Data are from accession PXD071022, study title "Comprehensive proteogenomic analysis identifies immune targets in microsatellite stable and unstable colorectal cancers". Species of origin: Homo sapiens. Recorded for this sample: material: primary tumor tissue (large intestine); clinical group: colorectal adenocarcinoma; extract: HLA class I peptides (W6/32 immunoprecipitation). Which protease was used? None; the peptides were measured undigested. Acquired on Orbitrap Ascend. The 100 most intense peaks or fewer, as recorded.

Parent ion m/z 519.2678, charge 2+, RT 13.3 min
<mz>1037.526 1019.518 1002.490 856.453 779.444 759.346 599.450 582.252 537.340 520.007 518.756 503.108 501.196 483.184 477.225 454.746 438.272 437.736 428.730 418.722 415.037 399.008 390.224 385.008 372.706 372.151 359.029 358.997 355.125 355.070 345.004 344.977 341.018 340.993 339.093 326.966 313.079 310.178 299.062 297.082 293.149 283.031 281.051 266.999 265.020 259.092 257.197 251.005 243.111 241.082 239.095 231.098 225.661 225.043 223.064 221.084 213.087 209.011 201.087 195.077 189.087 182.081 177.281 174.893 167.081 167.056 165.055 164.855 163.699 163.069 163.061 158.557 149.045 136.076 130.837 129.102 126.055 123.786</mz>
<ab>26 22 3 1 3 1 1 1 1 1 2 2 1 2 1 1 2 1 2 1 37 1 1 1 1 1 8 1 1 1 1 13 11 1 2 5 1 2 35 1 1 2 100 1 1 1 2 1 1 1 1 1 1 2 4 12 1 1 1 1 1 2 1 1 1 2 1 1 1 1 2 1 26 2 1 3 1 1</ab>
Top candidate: EENQVKKY (90%)
Share of listed intensity explained: 14%; Bonds covered: 6 of 7; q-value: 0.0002; Protein match: Structural maintenance of chromosomes protein 1A (SMC1A, Q14683); Protein positions: 368-375; Order taken from the database: N3-Q4
Ions assigned: 136.08 [immonium Y] | 182.08 [y1] | 231.10 [a2] | 241.08 [b2-H2O] | 259.09 [b2] | 293.15 [y2-NH3] | 310.18 [y2] | 355.13 [b3-H2O] | 390.22 [y6^2] | 428.73 [b7^2] | 438.27 [y3] | 454.75 [y7^2] | 483.18 [b4-H2O] | 501.20 [b4] | 537.34 [y4] | 582.25 [b5-H2O] | 779.44 [y6] | 856.45 [b7] | 1037.53 [prec]